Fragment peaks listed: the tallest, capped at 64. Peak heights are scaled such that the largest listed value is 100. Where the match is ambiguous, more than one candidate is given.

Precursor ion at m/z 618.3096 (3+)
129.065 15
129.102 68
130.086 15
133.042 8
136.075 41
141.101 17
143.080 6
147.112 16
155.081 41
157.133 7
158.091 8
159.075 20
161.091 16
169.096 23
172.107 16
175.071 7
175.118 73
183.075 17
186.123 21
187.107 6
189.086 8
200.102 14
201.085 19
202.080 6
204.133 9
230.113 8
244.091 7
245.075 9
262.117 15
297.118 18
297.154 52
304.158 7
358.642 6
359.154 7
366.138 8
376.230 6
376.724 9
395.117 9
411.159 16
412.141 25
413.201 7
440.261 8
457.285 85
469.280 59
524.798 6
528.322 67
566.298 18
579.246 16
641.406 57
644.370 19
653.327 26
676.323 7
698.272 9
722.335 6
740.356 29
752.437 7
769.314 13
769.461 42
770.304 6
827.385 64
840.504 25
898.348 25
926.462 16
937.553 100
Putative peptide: QANDESAAEPAQLAPGKR
How sure: highly likely
Mods: none; Chemical formula: C76H125N25O29; Monoisotopic mass: 1851.9075 Da; Mass error: -0.3 ppm; Share of listed intensity explained: 65%; Cleavages seen: 8 of 17; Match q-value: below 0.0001; From protein: Uncharacterized protein (PHATRDRAFT_46979, B7G215); Protein positions: 144-161; Neutral mass: 1851.907 Da
Peak labels:
m/z 175.118: y1
m/z 457.285: y4
m/z 528.322: y5
m/z 641.406: y6
m/z 769.461: y7
m/z 840.504: y8
m/z 937.553: y9
m/z 469.280: y9++
m/z 200.102: b2
m/z 158.091: y1-NH3
m/z 440.261: y4-NH3
m/z 752.437: y7-NH3
m/z 376.724: y7-NH3++
m/z 524.798: y10-H2O++
m/z 183.075: b2-NH3
m/z 297.118: b3-NH3
m/z 411.159: b4-H2O
m/z 412.141: b4-NH3
m/z 698.272: b7-H2O
m/z 769.314: b8-H2O
m/z 898.348: b9-H2O
m/z 172.107: a2
m/z 141.101: PA-CO internal
m/z 143.080: AA internal
m/z 155.081: PG internal
m/z 159.075: SA internal
m/z 169.096: PA internal
m/z 186.123: GK internal
m/z 201.085: AE internal
m/z 230.113: SAA internal
m/z 245.075: DE internal
m/z 297.154: PAQ internal
m/z 359.154: ESAA internal

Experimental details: The sample was obtained from Phaeodactylum tricornutum. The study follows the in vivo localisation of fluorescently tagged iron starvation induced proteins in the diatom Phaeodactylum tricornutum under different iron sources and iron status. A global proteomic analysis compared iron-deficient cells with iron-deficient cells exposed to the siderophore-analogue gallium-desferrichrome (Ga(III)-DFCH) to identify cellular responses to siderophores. Sample conditions: material: cells. Protein cleavage by trypsin. Instrument | Q Exactive Plus.